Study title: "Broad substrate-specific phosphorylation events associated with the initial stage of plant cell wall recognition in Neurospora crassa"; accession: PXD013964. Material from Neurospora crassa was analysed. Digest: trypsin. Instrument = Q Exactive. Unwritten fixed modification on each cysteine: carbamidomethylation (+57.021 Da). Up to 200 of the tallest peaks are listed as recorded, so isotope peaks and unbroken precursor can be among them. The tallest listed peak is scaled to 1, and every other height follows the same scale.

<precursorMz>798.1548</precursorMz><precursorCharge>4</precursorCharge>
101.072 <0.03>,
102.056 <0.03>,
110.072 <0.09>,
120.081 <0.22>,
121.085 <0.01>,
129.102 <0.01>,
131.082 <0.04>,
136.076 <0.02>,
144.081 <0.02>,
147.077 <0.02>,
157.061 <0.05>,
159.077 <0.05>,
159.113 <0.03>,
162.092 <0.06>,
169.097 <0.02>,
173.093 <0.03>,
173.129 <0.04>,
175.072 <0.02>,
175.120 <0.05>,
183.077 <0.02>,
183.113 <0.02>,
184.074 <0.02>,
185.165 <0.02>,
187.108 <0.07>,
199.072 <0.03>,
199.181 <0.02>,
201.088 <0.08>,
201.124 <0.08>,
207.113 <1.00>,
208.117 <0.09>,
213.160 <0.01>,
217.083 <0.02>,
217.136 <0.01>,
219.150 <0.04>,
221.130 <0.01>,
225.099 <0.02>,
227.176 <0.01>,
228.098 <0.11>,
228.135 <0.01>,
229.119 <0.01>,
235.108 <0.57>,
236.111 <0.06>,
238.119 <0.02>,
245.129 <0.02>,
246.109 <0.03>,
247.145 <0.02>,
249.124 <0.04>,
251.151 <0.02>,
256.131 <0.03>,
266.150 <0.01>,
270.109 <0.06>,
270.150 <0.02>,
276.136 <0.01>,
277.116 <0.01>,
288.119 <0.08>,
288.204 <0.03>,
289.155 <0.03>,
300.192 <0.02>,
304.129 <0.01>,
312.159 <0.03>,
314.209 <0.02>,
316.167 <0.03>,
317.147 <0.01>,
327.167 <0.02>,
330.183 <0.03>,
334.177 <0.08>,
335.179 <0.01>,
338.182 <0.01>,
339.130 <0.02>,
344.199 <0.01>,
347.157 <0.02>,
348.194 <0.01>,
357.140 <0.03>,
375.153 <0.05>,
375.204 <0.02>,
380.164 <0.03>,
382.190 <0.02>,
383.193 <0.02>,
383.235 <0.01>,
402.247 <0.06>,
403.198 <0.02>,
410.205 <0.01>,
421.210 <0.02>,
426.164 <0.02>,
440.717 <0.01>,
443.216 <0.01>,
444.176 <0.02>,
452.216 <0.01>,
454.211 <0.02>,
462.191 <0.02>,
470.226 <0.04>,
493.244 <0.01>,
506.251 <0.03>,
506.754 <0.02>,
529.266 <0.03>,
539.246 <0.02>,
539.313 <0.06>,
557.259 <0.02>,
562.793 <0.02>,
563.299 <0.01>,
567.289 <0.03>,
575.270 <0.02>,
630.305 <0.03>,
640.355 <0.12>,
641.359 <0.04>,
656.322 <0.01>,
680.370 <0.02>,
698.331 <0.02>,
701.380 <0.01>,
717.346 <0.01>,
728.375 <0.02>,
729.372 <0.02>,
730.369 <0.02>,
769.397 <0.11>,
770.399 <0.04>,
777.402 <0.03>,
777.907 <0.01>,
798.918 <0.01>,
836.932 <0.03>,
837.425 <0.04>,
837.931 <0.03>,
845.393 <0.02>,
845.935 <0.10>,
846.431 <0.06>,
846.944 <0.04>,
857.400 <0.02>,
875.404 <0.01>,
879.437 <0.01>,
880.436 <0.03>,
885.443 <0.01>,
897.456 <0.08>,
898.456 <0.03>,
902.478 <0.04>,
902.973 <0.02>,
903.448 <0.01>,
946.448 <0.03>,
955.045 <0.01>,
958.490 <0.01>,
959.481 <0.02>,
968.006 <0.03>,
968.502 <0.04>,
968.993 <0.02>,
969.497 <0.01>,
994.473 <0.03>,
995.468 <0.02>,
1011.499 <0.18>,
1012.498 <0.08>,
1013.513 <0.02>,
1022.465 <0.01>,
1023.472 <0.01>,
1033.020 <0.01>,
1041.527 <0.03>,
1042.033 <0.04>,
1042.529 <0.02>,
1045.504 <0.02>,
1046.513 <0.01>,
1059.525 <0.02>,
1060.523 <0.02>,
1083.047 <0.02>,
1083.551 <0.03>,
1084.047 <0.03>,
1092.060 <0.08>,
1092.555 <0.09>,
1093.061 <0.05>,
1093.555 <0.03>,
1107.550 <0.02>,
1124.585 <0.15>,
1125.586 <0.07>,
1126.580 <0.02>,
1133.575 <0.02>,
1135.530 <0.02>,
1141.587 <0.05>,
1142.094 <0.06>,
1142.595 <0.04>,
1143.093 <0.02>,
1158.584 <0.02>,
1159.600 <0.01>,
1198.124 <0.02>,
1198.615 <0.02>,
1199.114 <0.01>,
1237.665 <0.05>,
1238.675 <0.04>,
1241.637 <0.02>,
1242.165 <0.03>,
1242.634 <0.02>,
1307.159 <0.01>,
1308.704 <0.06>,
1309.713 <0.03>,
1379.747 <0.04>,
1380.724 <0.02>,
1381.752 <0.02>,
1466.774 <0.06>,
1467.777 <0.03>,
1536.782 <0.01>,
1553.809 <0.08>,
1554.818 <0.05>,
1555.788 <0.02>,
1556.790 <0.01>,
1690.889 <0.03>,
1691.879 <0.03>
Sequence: SFVSSAESLVTFMLHSSAAILNQETHNLR
Assignment confidence: 0.99
Elemental formula: C139H221N39O45S; Monoisotopic mass: 3188.5924 Da; Error: -0.7 ppm; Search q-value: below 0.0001; Source protein: Nucleoporin NUP188 (NCU00199, Q7RXM6)
Labelled peaks:
101.072	imm(Q)
102.056	imm(E)
110.072	imm(H)
120.081	imm(F)
121.085	imm(F) M+1
131.082	internal-SA-CO
147.077	internal-SS-CO
157.061	internal-SS-H2O
159.077	internal-SA
159.113	internal-VS-CO
169.097	internal-VS-H2O
173.093	internal-AE-CO
173.129	internal-SL-CO
175.072	internal-SS
175.120	y1
183.077	internal-AE-H2O
183.113	internal-SL-H2O
185.165	internal-LV-CO
187.108	internal-VS
199.072	internal-ES-H2O
199.181	internal-IL-CO
201.088	internal-AE
201.124	internal-SL
207.113	a2
208.117	a2 M+1
213.160	internal-LV
217.083	internal-ES
219.150	internal-FV-CO
221.130	internal-TF-CO
225.099	internal-HS
227.176	internal-IL
228.098	internal-SSA-H2O
228.135	internal-LN
235.108	b2
236.111	b2 M+1
246.109	internal-SSA
247.145	internal-FV
249.124	internal-TF
251.151	internal-LH
270.109	internal-SAE-H2O
288.119	internal-SAE
288.204	y2
300.192	internal-SLV
314.209	internal-LVT
316.167	b3-H2O
317.147	internal-SSAA
330.183	internal-VTF-H2O
334.177	b3
335.179	b3 M+1
338.182	internal-LHS
348.194	internal-VTF
375.153	internal-SSAE
380.164	internal-TFM
382.190	internal-MLH
402.247	y3
403.198	b4-H2O
421.210	b4
440.717	y7-NH3++
506.251	y8++
506.754	y8++ M+1
562.793	y9++
563.299	y9++ M+1
640.355	y5
641.359	y5 M+1
728.375	y19+++
769.397	y6
770.399	y6 M+1
777.402	y14++
777.907	y14++ M+1
836.932	y15-H2O++
837.425	y15-NH3++
837.931	y15-NH3++ M+1
845.935	y15++
846.431	y15++ M+1
879.437	y7-H2O
880.436	y7-NH3
897.456	y7
898.456	y7 M+1
902.478	y16++
902.973	y16++ M+1
959.481	y17-NH3++
968.006	y17++
968.502	y17++ M+1
994.473	y8-NH3
995.468	y8-NH3 M+1
1011.499	y8
1012.498	y8 M+1
1033.020	y18-NH3++
1041.527	y18++
1042.033	y18++ M+1
1042.529	y18++ M+2
1083.047	y19-H2O++
1083.551	y19-H2O++ M+1
1084.047	y19-H2O++ M+2
1092.060	y19++
1092.555	y19++ M+1
1093.061	y19++ M+2
1093.555	y19++ M+3
1107.550	y9-NH3
1124.585	y9
1125.586	y9 M+1
1126.580	y9 M+2
1141.587	y20++
1142.094	y20++ M+1
1142.595	y20++ M+2
1143.093	y20++ M+3
1198.124	y21++
1237.665	y10
1238.675	y10 M+1
1308.704	y11
1309.713	y11 M+1
1379.747	y12
1466.774	y13
1467.777	y13 M+1
1536.782	y14-NH3
1553.809	y14
1554.818	y14 M+1